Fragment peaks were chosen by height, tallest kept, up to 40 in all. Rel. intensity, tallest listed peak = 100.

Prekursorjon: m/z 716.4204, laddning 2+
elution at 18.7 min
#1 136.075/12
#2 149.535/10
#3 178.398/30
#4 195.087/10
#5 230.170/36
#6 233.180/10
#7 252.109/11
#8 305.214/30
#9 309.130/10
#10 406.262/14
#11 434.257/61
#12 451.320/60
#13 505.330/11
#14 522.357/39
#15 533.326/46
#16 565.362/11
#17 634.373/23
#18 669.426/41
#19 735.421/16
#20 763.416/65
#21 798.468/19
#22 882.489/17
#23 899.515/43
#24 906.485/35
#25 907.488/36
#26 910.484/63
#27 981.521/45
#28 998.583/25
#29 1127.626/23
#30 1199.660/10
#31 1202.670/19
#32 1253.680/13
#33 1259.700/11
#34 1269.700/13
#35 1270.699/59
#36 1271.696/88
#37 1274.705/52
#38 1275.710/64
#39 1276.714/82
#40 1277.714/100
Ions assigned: 451.320 y1, 522.357 y2, 669.426 y3, 798.468 y4, 899.515 y5, 998.583 y6, 434.257 b1, 533.326 b2, 634.373 b3, 763.416 b4, 910.484 b5, 981.521 b6, 882.489 y5-NH3, 406.262 a1, 505.330 a2, 735.421 a4, 305.214 intact tag
Rank 1: [TMTpro]-EVTEFAK[TMTpro]
Probability: 99%
Modifications: a TMTpro tag on the N-terminus and a TMTpro tag on K7
Mass error: -0.3 ppm
Bonds covered: 6 of 6
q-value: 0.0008
From protein: Albumin (ALB, P02768)
Protein's organism: Homo sapiens
Measured neutral mass: 1430.826 Da
Cleavage: one end was not made by the enzyme
Residues whose order the peaks leave open: none

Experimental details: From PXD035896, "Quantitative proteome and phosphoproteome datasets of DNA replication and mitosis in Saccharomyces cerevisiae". The sample was sourced from Saccharomyces cerevisiae. The sample: strain: W303; material: cells; genotype: wild type; medium: YEPD (yeast extract, peptone, glucose); method: TMT isobaric labelling. Proteins were digested with trypsin. Fragmented by HCD.